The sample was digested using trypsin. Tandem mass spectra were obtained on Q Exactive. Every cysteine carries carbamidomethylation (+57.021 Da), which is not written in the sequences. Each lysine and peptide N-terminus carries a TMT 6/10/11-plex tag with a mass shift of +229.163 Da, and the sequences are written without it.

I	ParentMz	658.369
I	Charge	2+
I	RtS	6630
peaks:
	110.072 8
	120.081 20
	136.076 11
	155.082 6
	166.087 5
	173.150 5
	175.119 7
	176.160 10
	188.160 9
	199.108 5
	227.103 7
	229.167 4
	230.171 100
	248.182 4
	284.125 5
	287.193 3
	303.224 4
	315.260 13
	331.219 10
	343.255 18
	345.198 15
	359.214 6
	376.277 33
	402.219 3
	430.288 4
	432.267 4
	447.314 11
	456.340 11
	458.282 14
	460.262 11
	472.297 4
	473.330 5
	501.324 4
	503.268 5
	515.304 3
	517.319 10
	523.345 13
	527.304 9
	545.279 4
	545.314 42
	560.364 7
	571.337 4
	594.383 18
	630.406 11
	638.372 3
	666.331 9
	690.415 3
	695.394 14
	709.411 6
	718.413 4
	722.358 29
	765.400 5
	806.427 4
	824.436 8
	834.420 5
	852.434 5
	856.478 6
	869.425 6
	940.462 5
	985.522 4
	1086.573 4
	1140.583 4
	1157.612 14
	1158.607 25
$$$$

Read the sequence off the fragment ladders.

With a charge of 2+, the precursor at m/z 658.369 amounts to 1314.723 Da as a neutral molecule.

y fragments, read from the C-terminus, starting with one water and one proton (19.018):
y1 376.277: +357.259 = K(+229.16)
y2 447.314: +71.037 = A
y3 594.383: +147.069 = F
y4 709.411: +115.028 = D
y5 856.478: +147.067 = F
y6 985.522: +129.044 = E
Whole peptide (MH+) minus the last y ion: 330.21 = T with the terminal +229.16

b series from the N-terminal end, starting value H+ (1.007):
b1 331.219: +330.212 = T with the terminal +229.16
b2 460.262: +129.043 = E
b4 722.358: +262.096 = a gap (could be D + F, or M + M, in either order)
b5 869.425: +147.067 = F
b6 940.462: +71.037 = A
The whole peptide (MH+ - H2O) lies 357.26 above the last b ion, matching K(+229.16)

TEFDFAK, calculated mass 1314.723 Da, is the peptide that was matched.

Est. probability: 99%
Fragment matches:
| m/z | ion |
|---|---|
| 230.171 | whole tag |
| 376.277 | y1 |
| 722.358 | b4 |
| 120.081 | imm F |
| 594.383 | y3 |
| 460.262 | b2 |
| 447.314 | y2 |
| 331.219 | b1 |
| 869.425 | b5 |
| 709.411 | y4 |
| 856.478 | y5 |
| 940.462 | b6 |
| 303.224 | a1 |
| 985.522 | y6 |
| 430.288 | y2-NH3 |
| 432.267 | a2 |